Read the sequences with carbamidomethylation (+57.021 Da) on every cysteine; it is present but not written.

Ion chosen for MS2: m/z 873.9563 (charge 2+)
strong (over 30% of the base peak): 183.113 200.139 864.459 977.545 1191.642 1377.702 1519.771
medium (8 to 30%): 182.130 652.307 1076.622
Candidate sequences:
1. QVAAGEDVILVDQYAR, 0.90
Mods: none; Formula: C76H123N21O26; Error: +1.9 ppm; Bonds covered: 7 of 15; Precursor neutral mass: 1745.898 Da
What each peak is:
200.139  a2
652.307  y5
864.459  y7
977.545  y8
1076.622  y9
1191.642  y10
1377.702  y12
1519.771  y14

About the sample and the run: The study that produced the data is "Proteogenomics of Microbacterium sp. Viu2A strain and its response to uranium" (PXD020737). The biological source of the sample is Microbacterium sp. enzyme=trypsin. Note that the instrument was Q Exactive HF.